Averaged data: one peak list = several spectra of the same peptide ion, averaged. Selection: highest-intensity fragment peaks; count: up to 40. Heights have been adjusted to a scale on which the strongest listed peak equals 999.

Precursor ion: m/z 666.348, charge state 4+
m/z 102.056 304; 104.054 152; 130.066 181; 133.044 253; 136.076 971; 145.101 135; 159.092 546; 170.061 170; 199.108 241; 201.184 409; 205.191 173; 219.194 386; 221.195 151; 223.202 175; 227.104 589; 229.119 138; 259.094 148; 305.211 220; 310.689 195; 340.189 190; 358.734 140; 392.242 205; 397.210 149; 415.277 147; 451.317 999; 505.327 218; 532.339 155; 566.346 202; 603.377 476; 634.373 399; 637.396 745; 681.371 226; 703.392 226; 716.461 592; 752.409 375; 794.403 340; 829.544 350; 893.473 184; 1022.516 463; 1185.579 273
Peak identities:
451.317	y1
637.396	y2
392.242	b1
505.327	b2
634.373	b3
794.403	b4
893.473	b5
1022.516	b6
1185.579	b7
310.689	y2-NH3++
199.108	PE-CO internal
227.104	PE internal
229.119	VE internal
340.189	PEL internal
397.210	PELG internal
102.056	Imm-E
104.054	Imm-M
133.044	Imm-C(cam)
136.076	Imm-Y
159.092	Imm-W
305.211	whole tag
Candidate: [iTRAQ8plex]-SLEC[Carbamidomethyl]VEYPELGMEAIWK[iTRAQ8plex]
Certainty: very strong, 99%
Modifications: an iTRAQ 8-plex tag on the N-terminus, carbamidomethylation on C4 and an iTRAQ 8-plex tag on K17
Molecular formula: C106[13C]14H188N26[15N]2O35S2
Monoisotopic mass: 2661.3644 Da
Intensity explained: 62%
Source protein: Fumarate hydratase class I, aerobic (fumA, P0AC33)
Residues: 499-515

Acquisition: The biological material was derived from Escherichia coli. The method of fragmentation was HCD.